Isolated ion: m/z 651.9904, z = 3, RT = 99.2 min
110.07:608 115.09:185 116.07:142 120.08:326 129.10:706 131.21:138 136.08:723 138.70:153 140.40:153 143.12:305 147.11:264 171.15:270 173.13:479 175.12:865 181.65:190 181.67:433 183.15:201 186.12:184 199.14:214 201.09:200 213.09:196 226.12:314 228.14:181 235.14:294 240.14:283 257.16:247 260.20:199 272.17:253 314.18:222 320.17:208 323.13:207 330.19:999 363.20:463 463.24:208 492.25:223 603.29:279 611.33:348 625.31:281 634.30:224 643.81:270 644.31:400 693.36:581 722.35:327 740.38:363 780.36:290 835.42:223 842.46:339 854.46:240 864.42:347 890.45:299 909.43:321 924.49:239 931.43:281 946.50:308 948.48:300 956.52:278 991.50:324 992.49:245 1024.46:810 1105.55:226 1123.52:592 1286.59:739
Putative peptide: AGVGGGIGVYVDTDSKDSTR
P(correct): 90%
Other candidates: none
Chemical formula: C81H132N24O32
Calculated monoisotopic mass: 1952.9439 Da
Mass error: +2.8 ppm
Backbone bonds with an ion: 9 of 19
Protein match: Probable zinc metalloprotease Zmp1 (zmp1, I6X8R2)
Protein positions: 127-146
Order not shown by the fragments: A1-V3, G5-V9, T13-D14, S15-D17, S18-T19
Ions assigned:
- 136.08: immonium Y
- 175.12: y1
- 228.14: b3
- 363.20: y3
- 693.36: y6
- 835.42: y16^2
- 909.43: y8
- 1024.46: y9
- 1123.52: y10
- 1286.59: y11

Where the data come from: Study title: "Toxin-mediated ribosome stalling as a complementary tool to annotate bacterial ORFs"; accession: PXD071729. The biological material was derived from Mycobacterium tuberculosis H37Rv. Digestion protease: trypsin. MS used: Orbitrap Eclipse.